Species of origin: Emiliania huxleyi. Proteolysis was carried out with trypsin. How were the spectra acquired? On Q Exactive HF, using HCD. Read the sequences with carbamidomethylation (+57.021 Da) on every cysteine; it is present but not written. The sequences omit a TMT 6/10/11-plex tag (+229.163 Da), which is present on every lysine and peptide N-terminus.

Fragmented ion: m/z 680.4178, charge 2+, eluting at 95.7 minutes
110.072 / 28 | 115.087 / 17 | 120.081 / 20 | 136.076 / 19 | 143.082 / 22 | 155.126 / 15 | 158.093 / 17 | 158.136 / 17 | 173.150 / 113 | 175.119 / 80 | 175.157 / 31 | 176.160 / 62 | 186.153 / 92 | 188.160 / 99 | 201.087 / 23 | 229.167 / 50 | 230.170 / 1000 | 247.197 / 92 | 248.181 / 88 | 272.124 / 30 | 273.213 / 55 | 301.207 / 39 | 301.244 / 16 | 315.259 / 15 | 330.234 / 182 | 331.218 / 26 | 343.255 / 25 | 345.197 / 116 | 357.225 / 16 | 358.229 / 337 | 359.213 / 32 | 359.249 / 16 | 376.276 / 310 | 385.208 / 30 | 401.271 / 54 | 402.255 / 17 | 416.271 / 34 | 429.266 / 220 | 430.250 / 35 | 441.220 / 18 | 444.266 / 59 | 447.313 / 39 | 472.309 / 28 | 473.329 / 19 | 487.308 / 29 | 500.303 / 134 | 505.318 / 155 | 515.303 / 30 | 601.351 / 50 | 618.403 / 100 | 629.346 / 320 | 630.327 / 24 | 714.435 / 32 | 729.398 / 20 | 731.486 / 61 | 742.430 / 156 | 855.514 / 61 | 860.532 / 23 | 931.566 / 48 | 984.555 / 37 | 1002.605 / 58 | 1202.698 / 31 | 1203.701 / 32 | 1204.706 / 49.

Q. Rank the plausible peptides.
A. QAAELIEK
Conf.: very high

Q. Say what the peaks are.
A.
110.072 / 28 ? | 115.087 / 17 int(AA-CO) | 120.081 / 20 ? | 136.076 / 19 ? | 143.082 / 22 int(AA) | 155.126 / 15 ? | 158.093 / 17 ? | 158.136 / 17 ? | 173.150 / 113 ? | 175.119 / 80 ? | 175.157 / 31 ? | 176.160 / 62 ? | 186.153 / 92 ? | 188.160 / 99 ? | 201.087 / 23 int(AE) | 229.167 / 50 ? | 230.170 / 1000 cleaved tag | 247.197 / 92 ? | 248.181 / 88 ? | 272.124 / 30 int(AAE) | 273.213 / 55 ? | 301.207 / 39 ? | 301.244 / 16 ? | 315.259 / 15 ? | 330.234 / 182 a1 | 331.218 / 26 ? | 343.255 / 25 ? | 345.197 / 116 ? | 357.225 / 16 ? | 358.229 / 337 b1 | 359.213 / 32 ? | 359.249 / 16 y1-NH3 | 376.276 / 310 y1 | 385.208 / 30 int(AAEL) | 401.271 / 54 a2 | 402.255 / 17 ? | 416.271 / 34 ? | 429.266 / 220 b2 | 430.250 / 35 ? | 441.220 / 18 ? | 444.266 / 59 ? | 447.313 / 39 ? | 472.309 / 28 a3 | 473.329 / 19 ? | 487.308 / 29 y2-H2O | 500.303 / 134 b3 | 505.318 / 155 y2 | 515.303 / 30 ? | 601.351 / 50 a4 | 618.403 / 100 y3 | 629.346 / 320 b4 | 630.327 / 24 ? | 714.435 / 32 a5 | 729.398 / 20 ? | 731.486 / 61 y4 | 742.430 / 156 b5 | 855.514 / 61 b6 | 860.532 / 23 y5 | 931.566 / 48 y6 | 984.555 / 37 b7 | 1002.605 / 58 y7 | 1202.698 / 31 ? | 1203.701 / 32 ? | 1204.706 / 49 ?.

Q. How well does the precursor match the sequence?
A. The calculated m/z equals 680.4160; accordingly, the error equals +2.6 ppm.

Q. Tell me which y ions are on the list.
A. y1, y2, y3, y4, y5, y6 and y7.

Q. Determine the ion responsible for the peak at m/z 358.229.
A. m/z: 358.229 | Ion: b1 | Description: the first residue (Q), charge 1+